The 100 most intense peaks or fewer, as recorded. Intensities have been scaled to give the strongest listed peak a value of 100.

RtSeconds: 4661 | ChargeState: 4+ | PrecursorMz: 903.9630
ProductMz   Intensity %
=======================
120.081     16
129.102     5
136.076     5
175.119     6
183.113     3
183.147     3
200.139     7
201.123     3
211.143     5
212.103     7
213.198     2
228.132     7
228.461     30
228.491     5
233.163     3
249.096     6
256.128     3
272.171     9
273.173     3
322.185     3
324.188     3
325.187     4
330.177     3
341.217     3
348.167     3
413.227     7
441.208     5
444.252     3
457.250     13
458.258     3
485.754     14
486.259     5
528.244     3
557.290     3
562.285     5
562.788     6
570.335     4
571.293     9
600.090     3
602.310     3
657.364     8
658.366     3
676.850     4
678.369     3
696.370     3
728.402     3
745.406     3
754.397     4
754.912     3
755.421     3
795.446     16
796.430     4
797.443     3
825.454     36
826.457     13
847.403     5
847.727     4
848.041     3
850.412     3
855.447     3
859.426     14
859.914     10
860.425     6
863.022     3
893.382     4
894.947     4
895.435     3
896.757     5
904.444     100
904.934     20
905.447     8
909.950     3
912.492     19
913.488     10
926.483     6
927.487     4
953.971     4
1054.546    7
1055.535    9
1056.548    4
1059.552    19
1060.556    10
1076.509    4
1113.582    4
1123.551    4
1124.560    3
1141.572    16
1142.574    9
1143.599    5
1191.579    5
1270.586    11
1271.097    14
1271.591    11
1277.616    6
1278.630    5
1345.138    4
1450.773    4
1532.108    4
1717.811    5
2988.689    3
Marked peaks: 175.119 (y1 +R) | 272.171 (y2 +P) | 457.250 (y4 +GQ) | 570.335 (y5 +I) | 657.364 (y6 +S) | 728.402 (y7 +A) | 825.454 (y8 +P) | 413.227 (y8(2+)) | 912.492 (y9 +S) | 1059.552 (y10 +F) | 1277.616 (y12 +SM) | 1717.811 (y17) | 859.426 (y17(2+)) | 909.950 (y18(2+) +T) | 696.370 (b6) | 795.446 (b7 +V) | 926.483 (b8 +M) | 1054.546 (b9 +Q) | 1141.572 (b10 +S) | 571.293 (b10(2+)) | 1450.773 (b13 +PLV) | 754.397 (b14(2+) +G) | 850.412 (y17-H2O(2+)) | 678.369 (b6-H2O) | 1123.551 (b10-H2O) | 562.285 (b10-H2O(2+)) | 562.788 (b10-NH3(2+)) | 745.406 (b14-H2O(2+)) | 1113.582 (a10) | 183.113 (internal-IS-H2O) | 183.147 (internal-PL-CO) | 200.139 (internal-NI-CO) | 201.123 (internal-IS) | 211.143 (internal-PL) | 212.103 (internal-PN) | 228.132 (internal-NI) | 256.128 (internal-TPG) | 325.187 (internal-PNI) | 441.208 (internal-PGTGQ) | 120.081 (imm. F) | 273.173 (y2 iso1) | 658.366 (y6 iso1) | 826.457 (y8 iso1) | 913.488 (y9 iso1) | 927.487 (b8 iso1) | 1060.556 (y10 iso1) | 1124.560 (b10-H2O iso1) | 1142.574 (b10 iso1) | 1278.630 (y12 iso1)
Putative peptide: RQPNISVMQSPLVGVTSTPGTGQSMFSPASIGQPR - high, 99%
Molecular formula: C154H254N46O50S2
Calculated monoisotopic mass: 3611.8188 Da
Mass error: +1.1 ppm
Taxon: Homo sapiens
Observed mass: 3611.823 Da
Residues the ladder does not order: R1-S6, P11-V13, V15-S17, P19-Q23, S24-M25, G32-Q33

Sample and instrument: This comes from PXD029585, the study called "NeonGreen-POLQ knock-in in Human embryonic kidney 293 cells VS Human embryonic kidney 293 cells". Species of origin: Homo sapiens. Sample details: strain: HEK-293T; material: nuclear extract; extract: mNeonGreen-Trap immunoprecipitation. Proteolysis was carried out with trypsin. MS2 spectra: HCD, acquired on Orbitrap Exploris 480.